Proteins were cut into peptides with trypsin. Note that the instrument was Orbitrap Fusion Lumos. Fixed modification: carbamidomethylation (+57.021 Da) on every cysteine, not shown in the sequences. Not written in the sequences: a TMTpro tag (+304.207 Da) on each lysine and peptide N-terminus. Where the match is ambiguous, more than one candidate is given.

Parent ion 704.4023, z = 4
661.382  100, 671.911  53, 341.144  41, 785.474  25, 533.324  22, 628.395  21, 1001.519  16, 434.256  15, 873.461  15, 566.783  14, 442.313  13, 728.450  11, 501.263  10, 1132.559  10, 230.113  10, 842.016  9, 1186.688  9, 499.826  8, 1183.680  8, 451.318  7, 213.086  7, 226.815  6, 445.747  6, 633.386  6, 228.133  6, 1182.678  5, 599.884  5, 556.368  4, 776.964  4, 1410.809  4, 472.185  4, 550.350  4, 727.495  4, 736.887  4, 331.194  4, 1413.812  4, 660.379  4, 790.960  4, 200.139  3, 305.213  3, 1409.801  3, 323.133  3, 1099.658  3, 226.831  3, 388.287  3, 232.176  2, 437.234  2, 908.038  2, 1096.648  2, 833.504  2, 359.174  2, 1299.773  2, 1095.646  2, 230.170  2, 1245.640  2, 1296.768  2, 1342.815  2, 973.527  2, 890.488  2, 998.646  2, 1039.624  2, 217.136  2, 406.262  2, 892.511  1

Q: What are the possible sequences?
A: EVQPDQMINISGSLDKK [99%]

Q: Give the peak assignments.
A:
* 200.139 = internal VQ-CO
* 213.086 = internal PD
* 228.133 = internal VQ
* 305.213 = cleaved tag
* 341.144 = internal QPD
* 359.174 = internal MIN
* 406.262 = a1
* 434.256 = b1
* 442.313 = y2^2
* 451.318 = y1
* 472.185 = internal PDQM
* 499.826 = y3^2
* 533.324 = b2
* 556.368 = y4^2
* 599.884 = y5^2
* 628.395 = y6^2
* 633.386 = a3
* 661.382 = b3
* 671.911 = y7^2
* 728.450 = y8^2
* 776.964 = y9-NH3^2
* 785.474 = y9^2
* 833.504 = y10-NH3^2
* 842.016 = y10^2
* 873.461 = b5
* 973.527 = a6
* 998.646 = y3
* 1001.519 = b6
* 1132.559 = b7
* 1245.640 = b8
* 1342.815 = y7

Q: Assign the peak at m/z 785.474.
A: m/z 785.474 is labelled y9^2, which refers to the last 9 residues (NISGSLDKK), charge 2+.

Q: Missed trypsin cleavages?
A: Number missed: 1, directly after K16.

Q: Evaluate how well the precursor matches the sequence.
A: Calculated m/z 704.4017 implies an error of +0.8 ppm.

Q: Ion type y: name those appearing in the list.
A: y1, y2, y3, y4, y5, y6, y7, y8, y9 and y10.